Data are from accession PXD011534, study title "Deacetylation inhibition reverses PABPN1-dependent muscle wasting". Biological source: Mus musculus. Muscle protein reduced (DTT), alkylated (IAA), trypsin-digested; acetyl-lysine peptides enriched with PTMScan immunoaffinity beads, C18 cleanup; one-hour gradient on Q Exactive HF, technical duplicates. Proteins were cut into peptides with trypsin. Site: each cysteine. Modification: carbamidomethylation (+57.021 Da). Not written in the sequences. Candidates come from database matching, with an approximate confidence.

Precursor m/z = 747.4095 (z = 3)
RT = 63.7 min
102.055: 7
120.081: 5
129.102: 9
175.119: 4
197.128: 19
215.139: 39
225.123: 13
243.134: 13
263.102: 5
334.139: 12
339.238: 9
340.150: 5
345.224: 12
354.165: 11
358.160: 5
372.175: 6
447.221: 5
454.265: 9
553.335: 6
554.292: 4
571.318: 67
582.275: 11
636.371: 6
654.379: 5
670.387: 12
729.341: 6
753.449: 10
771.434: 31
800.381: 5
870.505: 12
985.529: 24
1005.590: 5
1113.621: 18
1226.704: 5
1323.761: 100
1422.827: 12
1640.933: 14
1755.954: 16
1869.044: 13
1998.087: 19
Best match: EIELDFAVPLKDVTVPEK(ac)R - high, 99%
Formula: C102H166N24O32
Error: -1.5 ppm
Share of listed intensity explained: 95%
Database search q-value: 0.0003
Source protein: Titin (Ttn, A2ASS6)
Protein's organism: Mus musculus
Measured neutral mass: 2239.207 Da
Order not shown by the fragments: E1-I2, F6-A7, P16-E17
Peak annotations:
- y1, 175.119
- y2, 345.224
- y4, 571.318
- y5, 670.387
- y6, 771.434
- y7, 870.505
- y8, 985.529
- y9, 1113.621
- y10, 1226.704
- y11, 1323.761
- y12, 1422.827
- y14, 1640.933
- y15, 1755.954
- y16, 1869.044
- y17, 1998.087
- b2, 243.134
- b3, 372.175
- y4-NH3, 554.292
- b2-H2O, 225.123
- b3-H2O, 354.165
- b5-H2O, 582.275
- b6-H2O, 729.341
- b7-H2O, 800.381
- a1, 102.055
- a2, 215.139
- int. VP, 197.128
- int. DF, 263.102
- int. DFA, 334.139
- int. PLK, 339.238
- int. ELD-H2O, 340.150
- int. ELD, 358.160
- int. LDFA, 447.221
- int. PLKD, 454.265
- int. PLKDV, 553.335
- int. PLKDVT, 654.379
- immonium F, 120.081